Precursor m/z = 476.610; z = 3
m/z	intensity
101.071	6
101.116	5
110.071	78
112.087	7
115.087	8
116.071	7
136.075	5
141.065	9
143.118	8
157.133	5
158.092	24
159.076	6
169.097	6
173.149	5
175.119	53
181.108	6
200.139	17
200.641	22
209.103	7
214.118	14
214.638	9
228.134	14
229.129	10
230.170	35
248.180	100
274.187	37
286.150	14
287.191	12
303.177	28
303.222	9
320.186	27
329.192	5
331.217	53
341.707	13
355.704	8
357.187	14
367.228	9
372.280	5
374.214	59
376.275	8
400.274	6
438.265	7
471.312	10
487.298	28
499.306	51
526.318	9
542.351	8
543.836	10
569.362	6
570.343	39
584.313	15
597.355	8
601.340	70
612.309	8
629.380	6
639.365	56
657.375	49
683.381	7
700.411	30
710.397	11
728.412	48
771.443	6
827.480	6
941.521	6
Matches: {"(+229.16)-TPAASAVNLAGAR": 0.99}
Formula: C58[13C]4H107N18[15N]O19 | Matched intensity: 65% | Cleavages seen: 10 of 12 | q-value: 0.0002 | Protein match: Serine/arginine repetitive matrix protein 2 (Srrm2, Q8BTI8) | Protein positions: 2241-2253 | Precursor neutral mass: 1426.808 Da | Stretches of unproven order: P2-A3, G11-A12
Peak annotations:
mz,ion
175.119,y1
303.177,y3
374.214,y4
487.298,y5
601.340,y6
700.411,y7
771.443,y8
331.217,b1
499.306,b3
570.343,b4
657.375,b5
728.412,b6
827.480,b7
941.521,b8
158.092,y1-17
229.129,y2-17
286.150,y3-17
357.187,y4-17
584.313,y6-17
683.381,y7-17
639.365,b5-18
710.397,b6-18
303.222,a1
400.274,a2
471.312,a3
542.351,a4
629.380,a5
141.065,internal AS-18
159.076,internal AS
169.097,internal PA
200.139,internal NL-28
214.118,internal VN
228.134,internal NL
112.087,immonium R-17
230.170,cleaved tag

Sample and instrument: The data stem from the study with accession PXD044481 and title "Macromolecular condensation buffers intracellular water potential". organism=Mus musculus. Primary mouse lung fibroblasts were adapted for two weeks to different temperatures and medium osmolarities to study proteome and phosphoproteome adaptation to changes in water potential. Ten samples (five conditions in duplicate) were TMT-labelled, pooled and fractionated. Cleavage enzyme: trypsin. The instrument in this experiment was Q Exactive; ions were fragmented by HCD.